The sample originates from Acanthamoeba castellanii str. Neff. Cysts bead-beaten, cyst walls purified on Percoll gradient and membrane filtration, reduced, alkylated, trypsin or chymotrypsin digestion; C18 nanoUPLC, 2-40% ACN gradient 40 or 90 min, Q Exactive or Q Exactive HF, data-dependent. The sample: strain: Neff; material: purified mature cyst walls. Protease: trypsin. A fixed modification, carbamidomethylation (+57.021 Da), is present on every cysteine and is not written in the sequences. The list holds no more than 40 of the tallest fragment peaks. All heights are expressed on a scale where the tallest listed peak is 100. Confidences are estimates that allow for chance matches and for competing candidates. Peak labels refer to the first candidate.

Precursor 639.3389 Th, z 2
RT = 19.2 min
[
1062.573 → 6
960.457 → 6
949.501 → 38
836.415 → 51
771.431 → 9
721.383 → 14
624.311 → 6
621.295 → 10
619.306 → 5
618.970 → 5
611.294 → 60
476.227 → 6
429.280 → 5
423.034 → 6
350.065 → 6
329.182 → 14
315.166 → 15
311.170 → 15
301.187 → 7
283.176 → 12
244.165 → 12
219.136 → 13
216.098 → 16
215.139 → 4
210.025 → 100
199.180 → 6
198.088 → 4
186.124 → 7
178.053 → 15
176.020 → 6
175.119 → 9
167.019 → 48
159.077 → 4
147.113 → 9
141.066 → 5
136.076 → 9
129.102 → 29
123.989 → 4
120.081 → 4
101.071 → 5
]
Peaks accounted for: [(129.102, "y1-H2O"), (136.076, "Imm-Y"), (147.113, "y1"), (198.088, "b3-H2O"), (216.098, "b3"), (244.165, "y2"), (283.176, "int. GKP"), (301.187, "a4"), (311.170, "b4-H2O"), (315.166, "int. EGK"), (329.182, "b4"), (429.280, "y4"), (721.383, "y6"), (836.415, "y7"), (949.501, "y8"), (1062.573, "y9")]
Best match: GGTLIDYEGKPK (prob. 95%)
Chemical formula: C57H92N14O19
Theoretical neutral mass: 1276.6663 Da
From protein: UTP--glucose-1-phosphate uridylyltransferase (ACA1_036900, L8H358)
Position in protein: 297-308
Taxon: Acanthamoeba castellanii
Order taken from the database: G1-T3, Y7-E8, G9-K10